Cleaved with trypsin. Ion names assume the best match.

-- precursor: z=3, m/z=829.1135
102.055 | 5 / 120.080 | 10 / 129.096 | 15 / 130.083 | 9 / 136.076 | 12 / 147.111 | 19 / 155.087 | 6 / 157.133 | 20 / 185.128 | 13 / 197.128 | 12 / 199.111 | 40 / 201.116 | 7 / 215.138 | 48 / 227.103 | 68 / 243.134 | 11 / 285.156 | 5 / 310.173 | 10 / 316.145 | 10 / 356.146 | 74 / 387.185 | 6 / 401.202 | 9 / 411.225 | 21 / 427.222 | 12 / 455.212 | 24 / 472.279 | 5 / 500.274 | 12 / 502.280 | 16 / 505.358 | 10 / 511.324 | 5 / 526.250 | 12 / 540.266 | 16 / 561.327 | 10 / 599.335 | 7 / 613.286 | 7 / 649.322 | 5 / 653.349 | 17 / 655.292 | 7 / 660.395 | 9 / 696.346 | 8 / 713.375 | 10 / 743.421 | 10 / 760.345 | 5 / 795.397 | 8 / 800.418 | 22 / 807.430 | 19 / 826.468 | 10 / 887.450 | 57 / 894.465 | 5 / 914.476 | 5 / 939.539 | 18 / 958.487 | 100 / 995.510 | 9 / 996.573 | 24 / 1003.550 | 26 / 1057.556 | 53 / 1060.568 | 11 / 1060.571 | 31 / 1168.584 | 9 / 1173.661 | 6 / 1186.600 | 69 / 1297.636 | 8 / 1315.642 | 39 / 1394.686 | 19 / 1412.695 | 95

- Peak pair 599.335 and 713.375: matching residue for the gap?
  A difference of 114.040 is observed; it matches asparagine (N), residue mass 114.043.

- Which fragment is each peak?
  147.111 → y1
561.327 → y5
660.395 → y6
807.430 → y7
1003.550 → y9
502.280 → y9²⁺
1060.571 → y10
1173.661 → y11
185.128 → b2
401.202 → b4
500.274 → b5
599.335 → b6
713.375 → b7
826.468 → b8
996.573 → b10
696.346 → b7-NH3
157.133 → a2
472.279 → a5
102.055 → Imm-E

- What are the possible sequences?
  AITDVVNIGIGGSDLGPVM(+15.99)VTEALK
ID confidence: very high, 99%
Looks chimeric with: ELPEEVASFLETYK, charge 2, m/z 827.91; its peaks: b2 243.134, y3 411.225, y4 540.266, y5 653.349, y6 800.418, y7 887.450, y8 958.487, y9 1057.556, y10 1186.600, y11 1315.642, y12 1412.695